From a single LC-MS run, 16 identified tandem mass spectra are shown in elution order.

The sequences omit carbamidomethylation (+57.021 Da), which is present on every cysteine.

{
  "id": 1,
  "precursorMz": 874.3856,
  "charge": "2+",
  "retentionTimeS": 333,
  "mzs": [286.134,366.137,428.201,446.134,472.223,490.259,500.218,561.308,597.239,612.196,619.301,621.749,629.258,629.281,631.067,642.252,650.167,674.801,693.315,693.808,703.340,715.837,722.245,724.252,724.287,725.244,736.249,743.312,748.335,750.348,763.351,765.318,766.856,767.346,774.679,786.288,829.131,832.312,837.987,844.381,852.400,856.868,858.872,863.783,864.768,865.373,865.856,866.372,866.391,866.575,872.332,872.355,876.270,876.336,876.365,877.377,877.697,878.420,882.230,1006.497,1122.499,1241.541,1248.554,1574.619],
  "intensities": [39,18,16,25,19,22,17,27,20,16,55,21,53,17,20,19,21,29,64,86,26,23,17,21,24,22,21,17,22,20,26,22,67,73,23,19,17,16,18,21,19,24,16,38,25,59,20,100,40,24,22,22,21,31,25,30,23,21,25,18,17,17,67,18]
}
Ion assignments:
766.856,y12(2+)
1248.554,y10
693.315,y11(2+)
865.373,prec-H2O(2+)
619.301,y5
629.258,b5
748.335,y6
490.259,y4
872.355,b7
500.218,b4
743.312,b6
Candidates: {"TNFHENEKEEESVR": 0.99}

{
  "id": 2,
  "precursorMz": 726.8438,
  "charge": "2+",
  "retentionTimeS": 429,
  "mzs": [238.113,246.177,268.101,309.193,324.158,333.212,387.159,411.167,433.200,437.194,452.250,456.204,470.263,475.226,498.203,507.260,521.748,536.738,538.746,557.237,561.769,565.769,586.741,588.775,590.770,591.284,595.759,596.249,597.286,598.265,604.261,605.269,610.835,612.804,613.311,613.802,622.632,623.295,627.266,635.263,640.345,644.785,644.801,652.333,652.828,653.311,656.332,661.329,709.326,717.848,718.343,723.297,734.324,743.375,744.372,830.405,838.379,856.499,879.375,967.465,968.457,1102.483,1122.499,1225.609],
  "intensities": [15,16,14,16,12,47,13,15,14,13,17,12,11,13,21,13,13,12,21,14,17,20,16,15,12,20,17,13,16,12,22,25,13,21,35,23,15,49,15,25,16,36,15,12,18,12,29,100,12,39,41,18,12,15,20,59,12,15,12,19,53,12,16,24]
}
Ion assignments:
661.329,y12(2+)
830.405,y7
623.295,b6
333.212,y3
718.343,prec-NH3(2+)
717.848,prec-H2O(2+)
644.785,b12-H2O(2+)
604.261,b11(2+)
612.804,y11(2+)
498.203,internal HSSW
967.465,y8
452.250,y4-H2O
246.177,y2
743.375,y6
475.226,y8-H2O(2+)
652.333,y12-H2O(2+)
1102.483,b10-H2O
470.263,y4
Candidates: {"MPGTVHSSWHSVK": 0.99}

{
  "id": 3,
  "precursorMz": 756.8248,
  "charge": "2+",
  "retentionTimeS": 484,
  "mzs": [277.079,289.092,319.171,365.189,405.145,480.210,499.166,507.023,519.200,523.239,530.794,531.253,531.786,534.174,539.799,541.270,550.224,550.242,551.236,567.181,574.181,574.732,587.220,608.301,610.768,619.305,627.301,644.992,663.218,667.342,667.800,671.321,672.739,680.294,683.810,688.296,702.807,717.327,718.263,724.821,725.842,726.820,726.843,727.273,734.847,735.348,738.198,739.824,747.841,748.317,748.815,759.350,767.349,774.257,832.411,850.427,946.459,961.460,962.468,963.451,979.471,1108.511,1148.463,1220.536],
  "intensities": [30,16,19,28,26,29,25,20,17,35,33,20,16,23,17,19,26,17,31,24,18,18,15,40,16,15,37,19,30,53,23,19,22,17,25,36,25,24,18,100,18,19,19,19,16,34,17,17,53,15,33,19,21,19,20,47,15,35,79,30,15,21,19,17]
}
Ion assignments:
850.427,y7
608.301,y5
961.460,y8-H2O
663.218,b5
277.079,b2
480.210,y4
365.189,y3
405.145,b3
534.174,b4
1108.511,y9
832.411,y7-H2O
774.257,b6-H2O
1148.463,b9
574.732,b9(2+)
748.317,prec-NH3(2+)
979.471,y8
Candidates: {"M(ox)EQEEELKDMSK": 0.99}

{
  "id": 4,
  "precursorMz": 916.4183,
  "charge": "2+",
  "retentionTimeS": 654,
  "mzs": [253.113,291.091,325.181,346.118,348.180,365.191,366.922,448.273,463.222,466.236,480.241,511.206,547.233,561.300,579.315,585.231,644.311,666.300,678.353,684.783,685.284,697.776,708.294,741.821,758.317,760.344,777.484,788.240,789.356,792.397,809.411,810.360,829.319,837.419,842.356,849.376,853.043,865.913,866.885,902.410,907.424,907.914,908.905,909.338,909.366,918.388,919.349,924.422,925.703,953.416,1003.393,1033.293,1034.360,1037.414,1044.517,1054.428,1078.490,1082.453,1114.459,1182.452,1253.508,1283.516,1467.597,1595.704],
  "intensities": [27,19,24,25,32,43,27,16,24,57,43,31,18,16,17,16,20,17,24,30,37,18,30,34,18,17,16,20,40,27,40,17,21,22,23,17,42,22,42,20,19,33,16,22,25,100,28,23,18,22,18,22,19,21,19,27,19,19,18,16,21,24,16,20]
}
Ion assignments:
466.236,b4
365.191,b3
866.885,y15(2+)
789.356,y14-H2O(2+)
809.411,b7
907.914,prec-NH3(2+)
792.397,b7-NH3
346.118,internal TED
678.353,y6
1283.516,b11
924.422,b8
1253.508,y11
1595.704,y14
907.424,prec-H2O(2+)
579.315,b5
448.273,y4
561.300,b5-H2O
1467.597,b13-H2O
Candidates: {"VHQTITEDDDETTLSK": 0.99}

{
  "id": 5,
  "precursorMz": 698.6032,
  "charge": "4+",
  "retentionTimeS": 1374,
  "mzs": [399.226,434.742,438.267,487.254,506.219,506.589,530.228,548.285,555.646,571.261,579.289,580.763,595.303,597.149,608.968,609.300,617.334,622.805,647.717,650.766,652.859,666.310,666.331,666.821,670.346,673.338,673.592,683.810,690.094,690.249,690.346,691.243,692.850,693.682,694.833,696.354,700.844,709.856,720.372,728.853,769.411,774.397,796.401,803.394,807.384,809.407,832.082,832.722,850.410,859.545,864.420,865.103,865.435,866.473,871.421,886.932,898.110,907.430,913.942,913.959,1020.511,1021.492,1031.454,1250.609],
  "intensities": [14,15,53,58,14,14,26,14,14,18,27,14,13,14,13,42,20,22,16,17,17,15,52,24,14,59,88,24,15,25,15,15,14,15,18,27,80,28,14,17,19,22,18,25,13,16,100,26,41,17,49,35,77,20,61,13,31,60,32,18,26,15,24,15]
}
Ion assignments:
832.082,y23(3+)
673.592,y25(4+) 13C
700.844,y13(2+)
865.435,y24(3+) 13C
907.430,y8
673.338,y25(4+)
487.254,y4
864.420,y16(2+)
850.410,y7
865.103,y24(3+)
579.289,y10(2+)
696.354,b13(2+)
1020.511,y9
774.397,b15(2+)
622.805,y11(2+)
809.407,b16-NH3(2+)
608.968,y17(3+)
807.384,y15-NH3(2+)
Candidates: {"TPVSSLRPEPPETGVSHLGPEHPNTR": 0.90}

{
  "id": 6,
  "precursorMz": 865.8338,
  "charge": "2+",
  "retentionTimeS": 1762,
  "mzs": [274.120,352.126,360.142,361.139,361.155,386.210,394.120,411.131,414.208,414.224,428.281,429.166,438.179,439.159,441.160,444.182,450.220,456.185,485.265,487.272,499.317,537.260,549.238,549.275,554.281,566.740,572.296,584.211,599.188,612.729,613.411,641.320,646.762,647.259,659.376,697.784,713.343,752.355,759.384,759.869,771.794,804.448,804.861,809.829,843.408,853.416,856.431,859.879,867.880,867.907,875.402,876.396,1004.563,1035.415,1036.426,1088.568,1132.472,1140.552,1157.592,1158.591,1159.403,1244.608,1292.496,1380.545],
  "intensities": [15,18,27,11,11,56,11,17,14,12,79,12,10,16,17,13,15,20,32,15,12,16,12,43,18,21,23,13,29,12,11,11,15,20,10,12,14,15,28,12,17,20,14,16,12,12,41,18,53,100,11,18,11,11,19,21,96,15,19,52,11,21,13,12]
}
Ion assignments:
1132.472,y8
386.210,y3
549.275,y4
599.188,b5
566.740,y8(2+)
647.259,y9(2+) 13C
352.126,b3
771.794,y11(2+)
439.159,b4
646.762,y9(2+)
584.211,internal PCYY
1292.496,y9
875.402,y6
1035.415,y7
Candidates: {"GMYSCPCYYYPNR": 0.99}

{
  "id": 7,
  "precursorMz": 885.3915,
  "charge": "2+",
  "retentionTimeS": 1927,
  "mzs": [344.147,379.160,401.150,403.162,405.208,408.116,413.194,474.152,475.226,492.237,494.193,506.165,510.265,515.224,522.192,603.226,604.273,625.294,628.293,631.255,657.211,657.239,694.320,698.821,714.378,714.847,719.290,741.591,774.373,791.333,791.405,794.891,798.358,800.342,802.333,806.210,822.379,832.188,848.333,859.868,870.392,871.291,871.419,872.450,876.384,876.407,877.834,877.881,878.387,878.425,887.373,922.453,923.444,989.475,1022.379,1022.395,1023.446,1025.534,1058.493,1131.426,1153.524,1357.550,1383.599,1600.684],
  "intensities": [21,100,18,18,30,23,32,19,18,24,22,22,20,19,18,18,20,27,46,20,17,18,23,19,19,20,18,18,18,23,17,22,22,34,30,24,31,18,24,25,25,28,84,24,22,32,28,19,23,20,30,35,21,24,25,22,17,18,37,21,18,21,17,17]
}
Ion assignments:
922.453,y8
800.342,y14(2+)
848.333,b8
791.333,y14-H2O(2+)
876.384,prec-H2O(2+)
719.290,b7
1383.599,y12
Candidates: {"AVSEACTEIDAISM(ox)EK": 0.90}

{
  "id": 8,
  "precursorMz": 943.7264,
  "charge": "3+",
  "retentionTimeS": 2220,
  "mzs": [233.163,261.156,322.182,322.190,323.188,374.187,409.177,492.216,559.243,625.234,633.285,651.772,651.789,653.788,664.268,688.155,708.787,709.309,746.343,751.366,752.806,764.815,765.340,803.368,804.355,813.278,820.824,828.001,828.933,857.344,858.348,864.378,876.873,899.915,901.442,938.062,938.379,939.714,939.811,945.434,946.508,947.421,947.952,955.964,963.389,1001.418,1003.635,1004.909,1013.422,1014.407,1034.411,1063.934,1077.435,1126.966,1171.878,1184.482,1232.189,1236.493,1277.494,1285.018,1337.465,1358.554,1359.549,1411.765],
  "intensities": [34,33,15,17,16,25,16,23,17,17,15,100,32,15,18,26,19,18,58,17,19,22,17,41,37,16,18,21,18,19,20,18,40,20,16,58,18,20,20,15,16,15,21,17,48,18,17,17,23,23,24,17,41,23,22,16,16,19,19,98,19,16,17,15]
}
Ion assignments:
651.772,y11(2+)
1285.018,y23(2+)
746.343,y6
938.062,prec-NH3(3+)
963.389,y8
1077.435,y9
803.368,y7
876.873,b16(2+)
233.163,a2
261.156,b2
1126.966,y19(2+)
828.001,y22(3+)
708.787,y12(2+)
559.243,b6-H2O
1004.909,b18-H2O(2+)
322.190,y2
1184.482,y20(2+)
1358.554,y24(2+)
Candidates: {"IFSGGDQSFSHYSNPQNCGPPDDFR": 0.90}

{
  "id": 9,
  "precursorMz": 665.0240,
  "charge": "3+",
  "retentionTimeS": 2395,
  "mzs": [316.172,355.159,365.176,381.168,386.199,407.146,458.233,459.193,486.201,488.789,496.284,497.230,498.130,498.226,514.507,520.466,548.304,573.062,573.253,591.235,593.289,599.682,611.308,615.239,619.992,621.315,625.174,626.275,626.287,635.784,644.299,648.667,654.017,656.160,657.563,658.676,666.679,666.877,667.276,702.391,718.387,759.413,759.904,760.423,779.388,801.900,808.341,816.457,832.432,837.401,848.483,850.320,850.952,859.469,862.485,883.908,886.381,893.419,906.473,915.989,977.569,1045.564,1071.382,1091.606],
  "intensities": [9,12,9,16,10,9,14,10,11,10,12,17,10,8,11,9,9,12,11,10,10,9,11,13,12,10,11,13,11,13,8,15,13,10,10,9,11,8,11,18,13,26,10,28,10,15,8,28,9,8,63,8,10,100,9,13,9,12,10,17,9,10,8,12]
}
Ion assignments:
859.469,y16(2+)
848.483,y8
759.413,y14(2+)
702.391,y13(2+)
801.900,b15-H2O(2+)
458.233,b4-H2O
386.199,internal SLNA
850.952,y16-NH3(2+)
488.789,y9(2+)
644.299,b6-NH3
666.877,y12(2+)
Candidates: {"FQSLNAEINKPGASYILK": 0.90}

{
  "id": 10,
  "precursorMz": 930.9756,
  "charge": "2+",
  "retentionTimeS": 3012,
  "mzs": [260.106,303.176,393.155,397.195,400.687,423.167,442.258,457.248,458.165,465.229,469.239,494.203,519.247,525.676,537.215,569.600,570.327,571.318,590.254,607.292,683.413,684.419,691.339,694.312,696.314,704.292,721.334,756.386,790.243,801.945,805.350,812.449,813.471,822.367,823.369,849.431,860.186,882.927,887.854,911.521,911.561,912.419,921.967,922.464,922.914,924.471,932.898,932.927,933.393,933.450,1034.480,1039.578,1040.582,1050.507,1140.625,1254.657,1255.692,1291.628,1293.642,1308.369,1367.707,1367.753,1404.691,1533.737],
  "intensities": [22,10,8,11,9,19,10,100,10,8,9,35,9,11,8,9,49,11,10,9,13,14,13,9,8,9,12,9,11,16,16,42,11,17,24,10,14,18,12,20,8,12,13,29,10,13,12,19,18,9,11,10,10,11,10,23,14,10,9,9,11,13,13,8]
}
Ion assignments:
457.248,y4
570.327,y5
812.449,y7
494.203,b4
922.464,prec-NH3(2+)
1254.657,y11
260.106,b2
911.521,y8
423.167,b3
933.393,b8-NH3
822.367,b7
805.350,b7-NH3
1367.753,y12
921.967,prec-H2O(2+)
683.413,y6
1404.691,b12
721.334,b6
590.254,b5-NH3
1040.582,y9 13C
1039.578,y9
1140.625,y10
1291.628,b11
607.292,b5
704.292,b6-NH3
Candidates: {"MQYALNTQVEILPQGR": 0.99}

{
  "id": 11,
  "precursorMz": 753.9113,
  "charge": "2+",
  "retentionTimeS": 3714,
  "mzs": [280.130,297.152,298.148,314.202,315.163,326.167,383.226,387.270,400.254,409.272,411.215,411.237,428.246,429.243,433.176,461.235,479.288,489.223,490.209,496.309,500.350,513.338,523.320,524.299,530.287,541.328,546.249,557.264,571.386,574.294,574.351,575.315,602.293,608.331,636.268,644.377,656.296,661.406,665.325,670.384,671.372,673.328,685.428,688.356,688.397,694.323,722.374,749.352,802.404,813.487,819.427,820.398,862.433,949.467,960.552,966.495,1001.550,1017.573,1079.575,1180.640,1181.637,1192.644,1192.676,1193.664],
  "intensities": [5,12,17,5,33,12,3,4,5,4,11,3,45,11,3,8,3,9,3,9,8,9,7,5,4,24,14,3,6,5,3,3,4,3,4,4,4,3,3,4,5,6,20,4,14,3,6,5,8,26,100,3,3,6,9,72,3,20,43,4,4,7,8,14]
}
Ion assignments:
819.427,y7
966.495,y8
428.246,b4
1079.575,y9
315.163,b3
541.328,b5
688.397,b6
297.152,b3-H2O
411.215,b4-NH3
802.404,y7-NH3
523.320,b5-H2O
722.374,y6
673.328,internal PNYNLA
949.467,y8-NH3
400.254,a4
524.299,b5-NH3
314.202,y3-NH3
671.372,b6-NH3
670.384,b6-H2O
608.331,y5
Candidates: {"NSLLLFPNYNLAK": 0.99}

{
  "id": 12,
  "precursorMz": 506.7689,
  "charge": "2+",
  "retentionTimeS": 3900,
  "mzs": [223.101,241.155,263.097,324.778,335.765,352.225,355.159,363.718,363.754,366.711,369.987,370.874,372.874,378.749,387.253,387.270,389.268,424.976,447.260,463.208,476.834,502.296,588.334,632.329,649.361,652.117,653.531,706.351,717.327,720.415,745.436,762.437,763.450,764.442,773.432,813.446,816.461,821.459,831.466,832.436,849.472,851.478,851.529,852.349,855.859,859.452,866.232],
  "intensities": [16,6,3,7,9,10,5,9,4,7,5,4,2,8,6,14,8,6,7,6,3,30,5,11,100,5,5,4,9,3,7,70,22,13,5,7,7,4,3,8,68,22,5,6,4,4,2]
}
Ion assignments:
649.361,y5
762.437,y6
849.472,y7
502.296,y4
387.270,y3
632.329,y5-NH3
832.436,y7-NH3
745.436,y6-NH3
831.466,y7-H2O
Candidates: {"YSIFDVLR": 0.99}

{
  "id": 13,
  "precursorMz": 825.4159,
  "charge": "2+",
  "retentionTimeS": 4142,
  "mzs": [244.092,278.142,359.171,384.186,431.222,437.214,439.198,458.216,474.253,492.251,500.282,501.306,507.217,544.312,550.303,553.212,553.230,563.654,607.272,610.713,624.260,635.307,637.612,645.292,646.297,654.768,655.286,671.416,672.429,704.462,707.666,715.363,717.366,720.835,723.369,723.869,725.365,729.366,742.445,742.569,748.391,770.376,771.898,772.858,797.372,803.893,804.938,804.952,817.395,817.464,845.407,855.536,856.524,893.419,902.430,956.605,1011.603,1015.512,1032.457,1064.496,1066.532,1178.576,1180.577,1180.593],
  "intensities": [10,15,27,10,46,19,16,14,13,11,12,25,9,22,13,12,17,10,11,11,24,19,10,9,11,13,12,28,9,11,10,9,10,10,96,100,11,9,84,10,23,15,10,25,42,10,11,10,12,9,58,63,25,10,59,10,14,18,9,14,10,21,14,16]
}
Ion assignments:
723.869,y12(2+) 13C
723.369,y12(2+)
902.430,y7
845.407,y6
431.222,internal PGIY
359.171,b4
748.391,b7
1178.576,y9
635.307,b6
1015.512,y8
Candidates: {"GFPGIYIGPYFYQK": 0.90}

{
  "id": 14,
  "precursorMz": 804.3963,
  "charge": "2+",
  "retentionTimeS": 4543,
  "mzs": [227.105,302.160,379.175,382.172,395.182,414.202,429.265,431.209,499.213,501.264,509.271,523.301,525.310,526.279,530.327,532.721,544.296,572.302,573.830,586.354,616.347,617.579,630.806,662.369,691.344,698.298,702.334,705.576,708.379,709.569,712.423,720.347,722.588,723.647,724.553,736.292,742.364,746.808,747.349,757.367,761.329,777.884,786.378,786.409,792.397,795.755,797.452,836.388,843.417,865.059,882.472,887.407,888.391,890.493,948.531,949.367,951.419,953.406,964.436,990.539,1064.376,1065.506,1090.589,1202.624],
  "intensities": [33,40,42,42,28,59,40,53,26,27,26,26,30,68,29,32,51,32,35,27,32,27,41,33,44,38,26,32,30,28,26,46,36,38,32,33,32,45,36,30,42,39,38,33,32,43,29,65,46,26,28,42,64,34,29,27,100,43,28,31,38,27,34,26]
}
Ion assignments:
951.419,y8
526.279,b5-H2O
836.388,y7
431.209,b4
544.296,b5
379.175,y3
630.806,y11-H2O(2+)
Candidates: {"DITTLLDSLEQGM(ox)R": 0.90}

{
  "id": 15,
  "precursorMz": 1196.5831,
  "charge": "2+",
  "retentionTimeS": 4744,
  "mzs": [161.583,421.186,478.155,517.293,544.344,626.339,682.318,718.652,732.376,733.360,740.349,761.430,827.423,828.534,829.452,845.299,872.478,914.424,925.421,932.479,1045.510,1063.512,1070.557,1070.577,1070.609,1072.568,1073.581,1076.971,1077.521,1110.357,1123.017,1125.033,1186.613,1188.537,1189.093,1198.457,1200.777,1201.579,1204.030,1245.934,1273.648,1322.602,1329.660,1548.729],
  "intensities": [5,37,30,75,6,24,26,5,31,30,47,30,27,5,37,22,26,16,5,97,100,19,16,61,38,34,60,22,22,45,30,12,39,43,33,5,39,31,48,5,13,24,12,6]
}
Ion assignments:
1045.510,b9-H2O
932.479,b8
517.293,y5
1070.577,y10
421.186,internal ICF
732.376,b6
872.478,y8
1322.602,b12
1063.512,b9
1329.660,y13
Candidates: {"TPLICFLSMGSDPTNQIDALAK": 0.85, "something unlisted": 0.15}

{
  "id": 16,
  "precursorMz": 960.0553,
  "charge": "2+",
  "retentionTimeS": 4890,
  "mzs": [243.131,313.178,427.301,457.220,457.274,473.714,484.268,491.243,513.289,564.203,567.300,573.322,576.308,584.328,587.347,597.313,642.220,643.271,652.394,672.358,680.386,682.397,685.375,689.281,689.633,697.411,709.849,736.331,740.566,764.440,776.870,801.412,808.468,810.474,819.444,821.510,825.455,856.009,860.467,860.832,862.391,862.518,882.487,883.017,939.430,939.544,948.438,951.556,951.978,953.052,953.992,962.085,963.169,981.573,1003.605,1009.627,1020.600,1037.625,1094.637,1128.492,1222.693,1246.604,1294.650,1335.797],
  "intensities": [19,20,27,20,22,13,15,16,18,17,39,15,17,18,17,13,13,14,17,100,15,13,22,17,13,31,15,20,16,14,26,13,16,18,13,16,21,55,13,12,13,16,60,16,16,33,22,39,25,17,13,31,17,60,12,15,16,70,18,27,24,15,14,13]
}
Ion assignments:
672.358,y6
1037.625,b10
882.487,y8
981.573,y9
951.556,prec-NH3(2+)
567.300,b6-NH3
697.411,b7
1222.693,y11
825.455,b8
313.178,b3
1094.637,y10
584.328,b6
1020.600,b10-NH3
680.386,b7-NH3
1009.627,a10
1335.797,y12
Candidates: {"QLAGTLLQLVPIPAESLR": 0.90}

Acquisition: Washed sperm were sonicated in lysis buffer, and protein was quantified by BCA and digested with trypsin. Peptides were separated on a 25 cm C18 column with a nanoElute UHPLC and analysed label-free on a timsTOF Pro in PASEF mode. The sample: organism: Macaca fascicularis; material: sperm. Proteins were cut into peptides with trypsin. Instrument | timsTOF Pro.